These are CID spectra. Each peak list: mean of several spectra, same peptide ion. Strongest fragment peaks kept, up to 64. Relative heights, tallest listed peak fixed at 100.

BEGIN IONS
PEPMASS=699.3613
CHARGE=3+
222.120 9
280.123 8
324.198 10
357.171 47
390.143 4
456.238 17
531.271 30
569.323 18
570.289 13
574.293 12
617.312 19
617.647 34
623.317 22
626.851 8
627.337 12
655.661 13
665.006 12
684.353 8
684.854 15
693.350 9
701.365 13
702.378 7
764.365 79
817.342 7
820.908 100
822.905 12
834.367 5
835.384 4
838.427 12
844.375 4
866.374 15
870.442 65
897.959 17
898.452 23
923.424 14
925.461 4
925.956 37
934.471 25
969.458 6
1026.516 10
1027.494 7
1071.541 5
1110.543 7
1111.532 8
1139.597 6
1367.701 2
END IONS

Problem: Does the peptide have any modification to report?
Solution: Yes. Modification(s): carbamidomethylation on C6.

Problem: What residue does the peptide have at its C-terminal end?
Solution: Lysine, written K.

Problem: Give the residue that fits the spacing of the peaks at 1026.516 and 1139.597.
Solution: Gap 113.081: leucine or isoleucine (L/I), residue mass 113.084.

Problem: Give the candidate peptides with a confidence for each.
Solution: DLQVLC[Carbamidomethyl]DILSTHGLPGTEK - high, 99%

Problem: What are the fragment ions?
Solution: 357.171 (b3) | 456.238 (b4) | 531.271 (y5) | 569.323 (b5) | 570.289 (y11^2) | 623.317 (y17^3) | 626.851 (y12^2) | 627.337 (y6-17) | 684.353 (y13^2) | 693.350 (parent-18^3) | 701.365 (y7) | 702.378 (y7 iso1) | 764.365 (y14^2) | 820.908 (y15^2) | 822.905 (b15-18^2) | 838.427 (y8) | 844.375 (b7) | 870.442 (y16^2) | 925.461 (y17-18^2) | 925.956 (y17-17^2) | 934.471 (y17^2) | 1026.516 (y10) | 1139.597 (y11) | 1367.701 (y13)